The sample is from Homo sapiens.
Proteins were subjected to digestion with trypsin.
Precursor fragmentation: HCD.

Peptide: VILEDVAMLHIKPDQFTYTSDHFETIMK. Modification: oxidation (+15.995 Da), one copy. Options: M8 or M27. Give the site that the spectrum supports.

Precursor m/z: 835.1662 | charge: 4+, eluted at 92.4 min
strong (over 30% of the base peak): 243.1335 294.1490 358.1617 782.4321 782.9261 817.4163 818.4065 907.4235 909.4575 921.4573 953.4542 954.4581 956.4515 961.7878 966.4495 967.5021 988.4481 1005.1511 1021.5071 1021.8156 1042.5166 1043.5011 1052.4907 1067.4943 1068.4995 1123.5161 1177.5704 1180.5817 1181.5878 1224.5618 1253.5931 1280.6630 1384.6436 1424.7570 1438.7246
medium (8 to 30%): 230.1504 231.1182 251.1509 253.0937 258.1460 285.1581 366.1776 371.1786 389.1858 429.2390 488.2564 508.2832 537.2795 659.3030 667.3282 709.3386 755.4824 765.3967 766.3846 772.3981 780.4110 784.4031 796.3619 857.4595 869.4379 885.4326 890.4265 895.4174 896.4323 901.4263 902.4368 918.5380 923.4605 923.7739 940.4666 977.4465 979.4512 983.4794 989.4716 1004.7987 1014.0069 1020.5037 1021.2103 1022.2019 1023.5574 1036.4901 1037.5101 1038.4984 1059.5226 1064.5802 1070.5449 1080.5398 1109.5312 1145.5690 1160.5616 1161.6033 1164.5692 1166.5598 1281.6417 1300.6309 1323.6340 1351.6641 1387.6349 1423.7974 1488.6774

Modification at M27 explains y2+ at 294.1490, y9+ at 1123.5161 and y10+ at 1224.5618; modification at M8 does not. The site is M27: VILEDVAMLHIKPDQFTYTSDHFETIM(+15.99)K.

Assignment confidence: 0.99
Matched peaks: 230.1504 -> y2-CH4SO+, 294.1490 -> y2+, 358.1617 -> internal LED, 508.2832 -> y4+, 659.3030 -> y16+++, 766.3846 -> y6-H2O+, 784.4031 -> y6+, 857.4595 -> y7-CH4SO+, 890.4265 -> y22+++, 921.4573 -> y7+, 923.4605 -> y23+++, 956.4515 -> y16-CH4SO++, 961.7878 -> y24+++, 967.5021 -> b17-NH3++, 979.4512 -> y16-H2O++, 988.4481 -> y16++, 1004.7987 -> y25+++, 1036.4901 -> y8+, 1042.5166 -> y26+++, 1043.5011 -> y17-H2O++, 1052.4907 -> y17++, 1059.5226 -> y9-CH4SO+, 1123.5161 -> y9+, 1145.5690 -> y19-CH4SO++, 1160.5616 -> y10-CH4SO+, 1177.5704 -> y19++, 1224.5618 -> y10+, 1323.6340 -> y11-CH4SO+, 1387.6349 -> y11+, 1488.6774 -> y12+
Probably mixed in: MVSAVLNGMLDQSFR (2+), giving 231.1182 -> b2+, 389.1858 -> b4+, 488.2564 -> b5+, 537.2795 -> y4+, 765.3967 -> y6+, 896.4323 -> y7+, 953.4542 -> y8+, 1067.4943 -> y9+, 1180.5817 -> y10+